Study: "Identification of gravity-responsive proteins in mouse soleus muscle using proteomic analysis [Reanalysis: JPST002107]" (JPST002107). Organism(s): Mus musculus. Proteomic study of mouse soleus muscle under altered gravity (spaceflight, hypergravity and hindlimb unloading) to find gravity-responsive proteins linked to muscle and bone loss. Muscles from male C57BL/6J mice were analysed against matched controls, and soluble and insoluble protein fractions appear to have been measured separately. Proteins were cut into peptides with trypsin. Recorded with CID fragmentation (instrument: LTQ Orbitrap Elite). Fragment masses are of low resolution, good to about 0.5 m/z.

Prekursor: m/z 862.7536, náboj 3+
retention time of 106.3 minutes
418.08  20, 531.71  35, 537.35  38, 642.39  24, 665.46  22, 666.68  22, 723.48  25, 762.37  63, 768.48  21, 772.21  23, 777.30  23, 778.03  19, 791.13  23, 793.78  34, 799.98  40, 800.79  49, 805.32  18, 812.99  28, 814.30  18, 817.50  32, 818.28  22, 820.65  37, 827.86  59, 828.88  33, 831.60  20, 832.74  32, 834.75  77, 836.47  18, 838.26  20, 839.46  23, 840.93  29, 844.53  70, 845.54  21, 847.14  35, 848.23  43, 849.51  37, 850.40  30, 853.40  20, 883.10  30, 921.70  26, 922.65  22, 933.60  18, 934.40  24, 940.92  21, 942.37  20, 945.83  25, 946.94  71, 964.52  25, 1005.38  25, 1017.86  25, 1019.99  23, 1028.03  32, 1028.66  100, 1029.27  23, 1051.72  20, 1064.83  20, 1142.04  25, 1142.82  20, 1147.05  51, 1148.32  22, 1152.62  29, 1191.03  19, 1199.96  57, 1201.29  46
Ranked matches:
1. [Carbamidomethyl]-MDDIYKAAVEQLTEEQKNEFK (75%)
2. M[Carbamidomethyl]DDIYKAAVEQLTEEQKNEFK (10%)
Source protein: Troponin C, slow skeletal and cardiac muscles (Tnnc1, P19123)
Location: 1-21
Neutral mass: 2585.239 Da
Fragment annotation under the best match:
mz,ion
537.35,y4
665.46,y5
762.37,y12++
768.48,b13++
805.32,b6-H2O
814.30,b20+++
847.14,y14++
946.94,y16++
1028.03,y17++
1051.72,y8
1142.04,y19++
1147.05,b19++
1152.62,y9
1199.96,y20++